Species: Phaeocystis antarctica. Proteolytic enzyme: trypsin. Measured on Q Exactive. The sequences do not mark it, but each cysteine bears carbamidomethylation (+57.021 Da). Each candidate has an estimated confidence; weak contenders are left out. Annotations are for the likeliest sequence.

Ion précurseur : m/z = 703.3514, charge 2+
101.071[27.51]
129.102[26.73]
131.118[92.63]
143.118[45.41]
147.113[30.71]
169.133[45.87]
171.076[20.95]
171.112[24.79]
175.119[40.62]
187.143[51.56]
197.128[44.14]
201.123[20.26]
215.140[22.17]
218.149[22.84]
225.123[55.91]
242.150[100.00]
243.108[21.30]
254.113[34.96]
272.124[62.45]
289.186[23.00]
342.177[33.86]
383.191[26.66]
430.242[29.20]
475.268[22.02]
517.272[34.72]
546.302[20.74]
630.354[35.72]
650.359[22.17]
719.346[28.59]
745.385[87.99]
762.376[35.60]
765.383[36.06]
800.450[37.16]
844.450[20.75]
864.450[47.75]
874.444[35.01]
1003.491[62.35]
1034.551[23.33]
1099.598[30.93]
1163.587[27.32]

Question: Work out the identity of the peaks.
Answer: {"y1": 147.113, "y2": 218.149, "y3": 289.186, "y4": 475.268, "y5": 546.302, "y7": 745.385, "y8": 874.444, "y9": 1003.491, "y1-H2O": 129.102, "y2-NH3": 201.123, "b2-H2O": 171.076, "b3-H2O": 272.124, "immonium Q": 101.071}

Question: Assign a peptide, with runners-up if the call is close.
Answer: TSTIEEAQAWAAK, 0.99

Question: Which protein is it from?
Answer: PH domain-containing protein (PANT1444_LOCUS19387, A0A7S0NEA3), residues 102 to 114.

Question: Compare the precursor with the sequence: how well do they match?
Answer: Taking 703.3515 as the calculated m/z, the error equals -0.2 ppm.

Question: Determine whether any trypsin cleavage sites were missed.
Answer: The peptide contains none.